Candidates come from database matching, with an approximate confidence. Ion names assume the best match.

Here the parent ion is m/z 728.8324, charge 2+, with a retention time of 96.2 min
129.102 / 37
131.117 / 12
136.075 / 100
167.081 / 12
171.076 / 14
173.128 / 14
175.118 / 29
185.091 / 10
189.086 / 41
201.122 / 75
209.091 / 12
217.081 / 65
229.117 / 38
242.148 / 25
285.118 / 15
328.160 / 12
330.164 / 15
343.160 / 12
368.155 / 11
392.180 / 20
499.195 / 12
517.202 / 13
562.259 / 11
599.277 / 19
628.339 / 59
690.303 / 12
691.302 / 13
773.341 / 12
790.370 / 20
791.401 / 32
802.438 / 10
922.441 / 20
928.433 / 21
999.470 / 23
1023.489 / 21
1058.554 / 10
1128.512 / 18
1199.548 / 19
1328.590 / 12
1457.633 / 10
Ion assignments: imm. Y = 136.075, y6 = 628.339, y7 = 791.401, y1 = 175.118, int(GIA) = 242.148, y9 = 1023.489, y8 = 922.441, b6-H2O = 517.202
Matches:
#1 MSGGTTMYPGIADR (probable, 90%)
Mods: none; Calculated mass: 1455.6486 Da; Error: +1.1 ppm; Cleavages seen: 5 of 13; Taxon: Mus musculus; Measured neutral mass: 1455.650 Da; Termini: one end was not made by the enzyme

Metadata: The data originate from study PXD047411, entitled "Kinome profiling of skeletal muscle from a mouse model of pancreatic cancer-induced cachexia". The sample comes from Mus musculus. Recorded for this sample: strain: C57BL/6J; material: quadriceps muscle; extract: multiplexed kinase inhibitor bead enrichment. The enzyme used for digestion was trypsin. Acquisition details: instrument Q Exactive HF, fragmentation HCD.